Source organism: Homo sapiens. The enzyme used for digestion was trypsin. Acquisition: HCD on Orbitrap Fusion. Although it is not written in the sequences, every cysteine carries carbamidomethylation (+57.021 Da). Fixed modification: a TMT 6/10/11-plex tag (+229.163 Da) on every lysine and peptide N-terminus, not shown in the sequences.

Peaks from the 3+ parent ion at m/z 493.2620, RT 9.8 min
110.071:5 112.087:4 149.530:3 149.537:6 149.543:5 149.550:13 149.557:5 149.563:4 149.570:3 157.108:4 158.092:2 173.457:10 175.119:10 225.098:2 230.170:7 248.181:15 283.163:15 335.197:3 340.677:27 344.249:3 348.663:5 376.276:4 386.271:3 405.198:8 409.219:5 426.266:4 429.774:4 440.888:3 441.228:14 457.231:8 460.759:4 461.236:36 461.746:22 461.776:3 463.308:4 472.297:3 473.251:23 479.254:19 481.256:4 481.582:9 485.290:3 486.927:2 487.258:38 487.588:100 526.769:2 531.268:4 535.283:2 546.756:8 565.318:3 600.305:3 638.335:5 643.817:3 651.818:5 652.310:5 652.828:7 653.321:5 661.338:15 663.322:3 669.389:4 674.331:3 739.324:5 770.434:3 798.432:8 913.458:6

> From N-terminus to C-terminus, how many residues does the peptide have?
10 residues.

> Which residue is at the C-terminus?
Arginine (R)

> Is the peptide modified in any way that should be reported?
No, none.

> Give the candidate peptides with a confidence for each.
RGPEEDRFSR
Conf.: 99%
Lower-ranked matches: none

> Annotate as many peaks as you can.
112.087 -> imm R-NH3 | 157.108 -> y1-H2O | 158.092 -> y1-NH3 | 175.119 -> y1 | 230.170 -> intact tag | 283.163 -> y4++ | 335.197 -> b4++ | 340.677 -> y5++ | 386.271 -> b1 | 405.198 -> y6++ | 409.219 -> y3 | 426.266 -> b2-NH3 | 457.231 -> b6++ | 487.258 -> precursor-H2O+++ | 487.588 -> precursor-NH3+++ | 526.769 -> b7-NH3++ | 535.283 -> b7++ | 546.756 -> y9++ | 565.318 -> y4 | 600.305 -> b8-NH3++ | 643.817 -> b9-NH3++ | 663.322 -> y5-NH3 | 669.389 -> b4 | 770.434 -> a5 | 798.432 -> b5 | 913.458 -> b6

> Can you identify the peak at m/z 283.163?
The peak at m/z 283.163 belongs to y4++, i.e. the last 4 residues (RFSR), charge 2+.

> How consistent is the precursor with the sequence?
Theory gives m/z 493.2618; the error is then +0.4 ppm.

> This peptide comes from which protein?
Eukaryotic translation initiation factor 3 subunit A (EIF3A, Q14152), residues 970 to 979.

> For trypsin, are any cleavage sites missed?
2 found, after R1 and R7.